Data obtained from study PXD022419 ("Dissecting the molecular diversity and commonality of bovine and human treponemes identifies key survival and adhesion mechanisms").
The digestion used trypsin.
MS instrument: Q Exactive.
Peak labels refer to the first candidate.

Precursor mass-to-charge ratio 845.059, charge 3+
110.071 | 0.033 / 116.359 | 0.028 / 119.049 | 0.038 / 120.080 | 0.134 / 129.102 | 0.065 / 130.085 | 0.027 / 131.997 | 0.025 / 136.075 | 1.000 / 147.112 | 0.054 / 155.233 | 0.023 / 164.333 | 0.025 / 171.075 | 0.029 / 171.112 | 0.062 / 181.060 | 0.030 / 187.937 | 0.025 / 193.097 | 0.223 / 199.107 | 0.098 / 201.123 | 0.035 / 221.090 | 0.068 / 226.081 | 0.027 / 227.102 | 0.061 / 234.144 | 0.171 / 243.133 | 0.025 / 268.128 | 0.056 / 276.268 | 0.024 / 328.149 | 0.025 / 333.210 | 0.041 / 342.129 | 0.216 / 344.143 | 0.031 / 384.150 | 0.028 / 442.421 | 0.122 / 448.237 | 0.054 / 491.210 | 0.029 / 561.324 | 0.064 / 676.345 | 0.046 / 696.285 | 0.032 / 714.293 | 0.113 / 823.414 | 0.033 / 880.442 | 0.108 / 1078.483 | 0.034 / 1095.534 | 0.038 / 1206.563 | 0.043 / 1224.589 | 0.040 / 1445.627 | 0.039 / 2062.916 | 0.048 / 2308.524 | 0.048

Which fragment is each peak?
mz,ion
147.112,y1 +K
234.144,y2 +S
333.210,y3 +V
448.237,y4 +D
561.324,y5 +L
676.345,y6 +D
823.414,y7 +F
880.442,y8 +G
1095.534,y10 +NT
1224.589,y11 +E
221.090,b2 +GY
384.150,b3 +Y
129.102,y1-H2O
130.085,y1-NH3
1078.483,y10-NH3
1206.563,y11-H2O
193.097,a2
171.112,internal PT-CO
199.107,internal PT
227.102,internal PE
243.133,internal LE
342.129,internal PED
344.143,internal EDV
491.210,internal FDLD
120.080,imm(F)
136.075,imm(Y)

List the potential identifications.
GYYPTSSPEDVLENTGFDLDVSK
Est. probability: 0.99

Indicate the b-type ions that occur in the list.
b2 and b3.

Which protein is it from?
Glutaconate CoA-transferase subunit B (HMPREF9195_01432, A0AA87TER8, Treponema medium), residues 211 to 233.

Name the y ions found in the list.
y1, y2, y3, y4, y5, y6, y7, y8, y10 and y11.

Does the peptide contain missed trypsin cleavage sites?
Zero missed sites.